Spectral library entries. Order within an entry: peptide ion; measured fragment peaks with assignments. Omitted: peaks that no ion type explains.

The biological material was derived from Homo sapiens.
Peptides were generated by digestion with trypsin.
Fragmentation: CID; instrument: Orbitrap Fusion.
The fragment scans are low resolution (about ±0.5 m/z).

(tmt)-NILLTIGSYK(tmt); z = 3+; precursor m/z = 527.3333
m/z 593.77 I 999 "b9-H2O++"
m/z 376.19 I 962 "y1+"
m/z 477.88 I 918 "b7++"
m/z 683.28 I 898 "y4+"
m/z 449.35 I 678 "b6++ or y6++"
m/z 602.54 I 541 "b9++"
m/z 539.11 I 421 "y2+"
m/z 512.30 I 397 "b8-H2O++"
m/z 383.82 I 336 "b5-H2O++"
m/z 626.30 I 319 "y3+"
m/z 784.34 I 300 "b5+"
m/z 389.70 I 297 "y5-H2O++"
m/z 392.70 I 254 "b5++"
m/z 684.40 I 179 "y4+ isotope"
m/z 506.24 I 148 "y7++"
m/z 398.79 I 115 "y5++"
m/z 540.29 I 99 "y2+ isotope"
m/z 377.19 I 99 "y1+ isotope"
m/z 785.38 I 86 "b5+ isotope"
ID confidence: very high, 99%

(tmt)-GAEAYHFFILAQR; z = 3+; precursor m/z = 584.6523
m/z 429.83 I 999 "b6++"
m/z 503.41 I 720 "b7++"
m/z 633.60 I 656 "y10++ or b9++"
m/z 721.31 I 521 "b5+"
m/z 558.45 I 512 "b4+"
m/z 747.37 I 500 "y6+"
m/z 894.55 I 356 "y7+"
m/z 487.39 I 307 "y4+ or b3+"
m/z 516.49 I 276 "y8++"
m/z 600.31 I 238 "y5+"
m/z 748.46 I 174 "y6+ isotope"
m/z 895.55 I 172 "y7+ isotope"
m/z 722.25 I 167 "b5+ isotope"
m/z 578.77 I 146 "precursor-H2O+++"
ID confidence: very high, 99%

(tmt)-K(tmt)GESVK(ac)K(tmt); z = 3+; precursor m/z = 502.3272
m/z 387.28 I 999 "b3++"
m/z 496.31 I 632 "precursor-H2O+++"
m/z 430.75 I 584 "b4++"
m/z 546.30 I 448 "y2+"
m/z 376.26 I 413 "y1+"
m/z 480.16 I 359 "b5++"
m/z 565.31 I 359 "b6++"
m/z 732.40 I 346 "y4+"
m/z 377.26 I 102 "y1+ isotope"
m/z 587.37 I 99 "b1+"
m/z 773.28 I 86 "b3+"
m/z 918.55 I 75 "y6+"
m/z 733.37 I 73 "y4+ isotope"
m/z 547.22 I 66 "y2+ isotope"
ID confidence: very high, 98%

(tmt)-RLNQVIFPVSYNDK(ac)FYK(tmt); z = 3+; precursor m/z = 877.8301
m/z 840.29 I 999 "y11++ or b5+"
m/z 856.38 I 899 "y4+"
m/z 539.36 I 801 "y2+"
m/z 551.10 I 744 "b7++"
m/z 953.61 I 702 "b6+"
m/z 686.31 I 694 "y3+"
m/z 1100.72 I 657 "b7+"
m/z 1047.17 I 489 "b15++"
m/z 477.50 I 442 "b6++"
m/z 973.67 I 439 "b14++"
m/z 766.87 I 402 "y10++"
m/z 376.14 I 369 "y1+"
m/z 1129.07 I 354 "b16++"
m/z 648.85 I 345 "b9++"
m/z 888.67 I 331 "b13++"
m/z 1085.59 I 326 "y6+"
m/z 599.36 I 302 "b8++"
m/z 971.53 I 261 "y5+"
m/z 1101.67 I 252 "b7+ isotope"
m/z 830.93 I 208 "b12++ or y11-H2O++"
m/z 1335.69 I 188 "y8+"
m/z 683.58 I 185 "b10-H2O++"
m/z 925.54 I 184 "a6+"
m/z 1296.87 I 183 "b9+"
m/z 823.38 I 164 "b5-NH3+"
m/z 954.75 I 158 "b6+ isotope"
m/z 687.26 I 154 "y3+ isotope"
m/z 1531.73 I 152 "y10+"
m/z 773.78 I 138 "b11++"
ID confidence: very high, 99%

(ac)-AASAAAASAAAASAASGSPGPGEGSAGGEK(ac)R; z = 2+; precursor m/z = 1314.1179
m/z 1240.59 I 999 "y13+"
m/z 1387.57 I 365 "b18+"
m/z 1156.66 I 335 "b15+"
m/z 927.42 I 302 "b12+"
m/z 1067.44 I 224 "b14-H2O+"
m/z 1471.84 I 215 "y16+"
m/z 1243.62 I 205 "b16+"
m/z 1384.61 I 189 "y15+"
m/z 1241.62 I 142 "y13+ isotope"
m/z 1086.48 I 140 "y11+"
m/z 856.33 I 139 "b11+"
m/z 1327.55 I 134 "y14+"
m/z 1143.45 I 129 "y12+"
m/z 785.35 I 121 "b10+"
m/z 696.14 I 113 "b9-H2O+"
m/z 1542.78 I 97 "y17+"
m/z 803.42 I 81 "y8+"
m/z 1613.79 I 76 "y18+"
m/z 1282.68 I 71 "b17-H2O+"
m/z 588.19 I 70 "y5+"
m/z 1014.34 I 67 "b13+"
m/z 1700.79 I 59 "y19+"
m/z 556.28 I 56 "b7+"
m/z 1453.76 I 51 "y16-H2O+"
m/z 1595.67 I 46 "y18-H2O+"
m/z 485.19 I 38 "b6+"
m/z 659.34 I 35 "y6+"
m/z 1085.33 I 35 "b14+"
m/z 1222.59 I 32 "y13-H2O+"
m/z 1369.61 I 32 "b18-H2O+"
m/z 1385.65 I 32 "y15+ isotope"
m/z 1359.62 I 31 "a18+"
m/z 714.38 I 30 "b9+"
m/z 1806.90 I 28 "b23-H2O+"
m/z 746.59 I 24 "y7+"
m/z 1753.87 I 23 "y20-H2O+"
m/z 996.38 I 22 "b13-H2O+"
ID confidence: very high, 99%

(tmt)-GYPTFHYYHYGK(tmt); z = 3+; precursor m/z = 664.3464
m/z 596.31 I 999 "y3+"
m/z 466.94 I 832 "b6++"
m/z 630.07 I 809 "b8++"
m/z 698.60 I 741 "b9++"
m/z 433.24 I 695 "y2+"
m/z 548.15 I 665 "b7++"
m/z 733.39 I 651 "y4+"
m/z 896.40 I 574 "y5+"
m/z 376.27 I 458 "y1+"
m/z 780.10 I 451 "b10++"
m/z 530.42 I 424 "y6++"
m/z 795.30 I 342 "b5+"
m/z 598.90 I 306 "y7++"
ID confidence: very high, 99%